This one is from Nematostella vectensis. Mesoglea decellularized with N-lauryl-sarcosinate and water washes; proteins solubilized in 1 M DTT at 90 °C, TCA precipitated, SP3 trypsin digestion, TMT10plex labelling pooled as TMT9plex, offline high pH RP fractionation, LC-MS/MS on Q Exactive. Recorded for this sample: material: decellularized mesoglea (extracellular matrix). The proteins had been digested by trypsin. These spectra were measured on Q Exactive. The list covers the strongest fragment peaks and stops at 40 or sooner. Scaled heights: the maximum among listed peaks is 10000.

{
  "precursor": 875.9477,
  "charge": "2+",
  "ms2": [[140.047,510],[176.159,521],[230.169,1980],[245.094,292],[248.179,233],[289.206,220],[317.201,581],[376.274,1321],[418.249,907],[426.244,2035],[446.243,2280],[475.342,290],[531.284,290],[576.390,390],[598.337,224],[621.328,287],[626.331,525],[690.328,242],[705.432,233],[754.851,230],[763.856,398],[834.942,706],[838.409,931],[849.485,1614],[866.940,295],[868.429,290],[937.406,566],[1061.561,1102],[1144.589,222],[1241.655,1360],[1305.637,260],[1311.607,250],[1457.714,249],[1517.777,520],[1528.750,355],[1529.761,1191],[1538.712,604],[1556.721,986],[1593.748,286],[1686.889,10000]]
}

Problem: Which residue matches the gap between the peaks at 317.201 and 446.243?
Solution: The two peaks differ by 129.042; this matches glutamate (E), residue mass 129.043.

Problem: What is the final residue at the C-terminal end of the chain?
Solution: The residue is lysine (K).

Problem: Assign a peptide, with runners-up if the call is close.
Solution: (+229.16)-SEPM(+15.99)PDGSETVK(+229.16)
ID confidence: 0.99

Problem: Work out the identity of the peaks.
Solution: 446.24 (b2+), 230.17 (intact tag), 849.49 (y6+), 1241.66 (y10-CH4SO+), 376.27 (y1+), 1061.56 (y8+), 838.41 (b6-CH4SO+), 418.25 (a2+), 317.20 (b1+), 626.33 (b4-CH4SO+), 576.39 (y3+), 866.94 (precursor-H2O++), 531.28 (y8++), 475.34 (y2+), 690.33 (b4+), 705.43 (y4+), 289.21 (a1+)

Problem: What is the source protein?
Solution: deoxyhypusine synthase (NEMVEDRAFT_v1g172583, A7SNR4), residues 20 to 31.

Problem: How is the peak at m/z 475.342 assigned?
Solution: The ion observed at m/z 475.342 is y2+. It represents the last 2 residues (VK), charge 1+.